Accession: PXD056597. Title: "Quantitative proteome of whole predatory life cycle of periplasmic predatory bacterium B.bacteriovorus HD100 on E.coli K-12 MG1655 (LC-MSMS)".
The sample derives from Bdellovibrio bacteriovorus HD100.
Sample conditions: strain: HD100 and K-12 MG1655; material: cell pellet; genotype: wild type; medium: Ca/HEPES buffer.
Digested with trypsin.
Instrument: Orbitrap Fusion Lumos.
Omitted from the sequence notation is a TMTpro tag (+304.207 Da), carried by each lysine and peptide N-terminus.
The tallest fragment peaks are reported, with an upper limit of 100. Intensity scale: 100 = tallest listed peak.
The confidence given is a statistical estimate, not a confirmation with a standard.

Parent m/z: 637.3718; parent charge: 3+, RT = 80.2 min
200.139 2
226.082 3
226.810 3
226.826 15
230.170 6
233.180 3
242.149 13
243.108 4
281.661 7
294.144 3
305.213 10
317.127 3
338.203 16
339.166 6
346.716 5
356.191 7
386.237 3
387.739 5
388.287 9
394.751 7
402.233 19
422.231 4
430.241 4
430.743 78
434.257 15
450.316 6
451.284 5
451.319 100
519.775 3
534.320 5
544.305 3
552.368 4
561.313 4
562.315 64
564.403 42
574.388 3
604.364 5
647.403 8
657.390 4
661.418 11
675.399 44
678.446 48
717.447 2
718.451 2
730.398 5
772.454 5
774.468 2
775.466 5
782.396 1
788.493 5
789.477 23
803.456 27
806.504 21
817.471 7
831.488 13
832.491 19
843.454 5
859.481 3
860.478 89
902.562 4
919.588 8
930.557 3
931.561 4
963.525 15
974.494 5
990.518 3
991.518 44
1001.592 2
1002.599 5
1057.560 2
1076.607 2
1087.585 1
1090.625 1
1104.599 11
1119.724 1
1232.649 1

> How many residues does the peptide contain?
The peptide has 11 residues.

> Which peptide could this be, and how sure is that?
EQLQGMLQNLK (confidence 99%)

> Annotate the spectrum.
451.319 -> y1; 564.403 -> y2; 678.446 -> y3; 806.504 -> y4; 919.588 -> y5; 434.257 -> b1; 562.315 -> b2; 675.399 -> b3; 803.456 -> b4; 860.478 -> b5; 991.518 -> b6; 1104.599 -> b7; 1232.649 -> b8; 661.418 -> y3-NH3; 788.493 -> y4-H2O; 789.477 -> y4-NH3; 902.562 -> y5-NH3; 1090.625 -> y7-NH3; 544.305 -> b2-H2O; 657.390 -> b3-H2O; 843.454 -> b5-NH3; 974.494 -> b6-NH3; 1087.585 -> b7-NH3; 534.320 -> a2; 647.403 -> a3; 775.466 -> a4; 963.525 -> a6; 1076.607 -> a7; 242.149 -> int. QL; 243.108 -> int. QN; 317.127 -> int. QGM; 356.191 -> int. LQN; 305.213 -> whole tag